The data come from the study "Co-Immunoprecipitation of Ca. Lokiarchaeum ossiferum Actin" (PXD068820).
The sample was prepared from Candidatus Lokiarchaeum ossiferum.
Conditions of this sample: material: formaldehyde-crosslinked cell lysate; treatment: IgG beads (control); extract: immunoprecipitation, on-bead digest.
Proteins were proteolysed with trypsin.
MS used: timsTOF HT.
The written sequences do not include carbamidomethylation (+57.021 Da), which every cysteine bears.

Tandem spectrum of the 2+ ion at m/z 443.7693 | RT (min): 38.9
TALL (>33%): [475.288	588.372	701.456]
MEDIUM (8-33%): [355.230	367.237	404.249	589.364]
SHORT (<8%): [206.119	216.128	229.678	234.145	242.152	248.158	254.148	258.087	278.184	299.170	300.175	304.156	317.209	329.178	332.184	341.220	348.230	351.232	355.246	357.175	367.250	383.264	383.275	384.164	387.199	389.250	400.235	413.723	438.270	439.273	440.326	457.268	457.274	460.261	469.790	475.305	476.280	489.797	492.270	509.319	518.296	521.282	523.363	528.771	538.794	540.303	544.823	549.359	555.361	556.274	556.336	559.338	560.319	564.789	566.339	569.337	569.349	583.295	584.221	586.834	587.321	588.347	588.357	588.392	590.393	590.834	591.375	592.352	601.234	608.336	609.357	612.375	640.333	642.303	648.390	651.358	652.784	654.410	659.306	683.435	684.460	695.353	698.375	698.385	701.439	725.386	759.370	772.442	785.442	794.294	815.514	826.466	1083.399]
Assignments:
- y2, 234.145
- internal LAG, 242.152
- b3, 299.170
- internal NIL, 341.220
- y7++, 351.232
- y4, 404.249
- y5-H2O, 457.274
- y5, 475.288
- y6, 588.372
- y7, 701.456
Leading candidate: ANILAGLSK
Match confidence: 98%
Theoretical neutral mass: 885.5284 Da
Precursor error: -4.9 ppm
Intensity explained: 40%
Bonds covered: 5 of 8
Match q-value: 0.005
From protein: GDP-mannose 4,6-dehydratase (NEF87_004317, A0ABY6HWY8)
Location: 225-233
Organism: Candidatus Lokiarchaeum
Observed mass: 885.524 Da